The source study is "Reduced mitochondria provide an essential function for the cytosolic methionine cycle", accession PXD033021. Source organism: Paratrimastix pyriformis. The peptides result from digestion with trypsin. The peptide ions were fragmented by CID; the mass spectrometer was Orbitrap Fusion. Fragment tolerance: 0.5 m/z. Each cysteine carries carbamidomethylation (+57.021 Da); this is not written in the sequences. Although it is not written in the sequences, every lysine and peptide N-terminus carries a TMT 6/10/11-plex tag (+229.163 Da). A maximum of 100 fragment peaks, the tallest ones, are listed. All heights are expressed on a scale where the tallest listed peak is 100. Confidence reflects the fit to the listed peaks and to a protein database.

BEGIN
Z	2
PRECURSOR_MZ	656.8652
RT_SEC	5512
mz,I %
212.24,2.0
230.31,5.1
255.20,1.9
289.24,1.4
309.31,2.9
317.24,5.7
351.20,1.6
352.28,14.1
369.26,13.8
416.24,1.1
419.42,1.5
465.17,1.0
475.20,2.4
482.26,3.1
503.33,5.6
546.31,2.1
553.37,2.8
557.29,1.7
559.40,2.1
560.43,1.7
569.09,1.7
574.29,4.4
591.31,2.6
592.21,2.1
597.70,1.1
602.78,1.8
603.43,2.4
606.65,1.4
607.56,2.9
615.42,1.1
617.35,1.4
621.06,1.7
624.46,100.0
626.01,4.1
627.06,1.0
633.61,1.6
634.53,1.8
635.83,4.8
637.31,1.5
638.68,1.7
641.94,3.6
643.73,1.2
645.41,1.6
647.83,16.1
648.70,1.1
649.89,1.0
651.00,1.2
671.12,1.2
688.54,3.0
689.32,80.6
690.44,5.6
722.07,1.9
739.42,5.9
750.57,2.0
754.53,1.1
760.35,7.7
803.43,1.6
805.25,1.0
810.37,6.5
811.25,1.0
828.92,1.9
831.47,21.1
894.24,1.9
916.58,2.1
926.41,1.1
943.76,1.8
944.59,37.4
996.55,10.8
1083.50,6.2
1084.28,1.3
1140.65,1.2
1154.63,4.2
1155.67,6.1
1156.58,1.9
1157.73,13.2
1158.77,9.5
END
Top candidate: SWADAALPPR (confidence 99%)
Modified residues: only the fixed ones; Precursor mass error: +1.5 ppm; Explained intensity: 72%; Bonds covered: 7 of 9; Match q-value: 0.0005; Cleavage: one end was not made by the enzyme
Fragment matches: y3 369.26; y4 482.26; y5 553.37; y6 624.46; y7 739.42; y8 810.37; y9 996.55; b1 317.24; b2 503.33; b3 574.29; b4 689.32; b5 760.35; b6 831.47; b7 944.59; y3-NH3 352.28; a2 475.20; a3 546.31; a7 916.58; p-H2O 2+ 647.83; b4 13C 690.44; y8 13C 811.25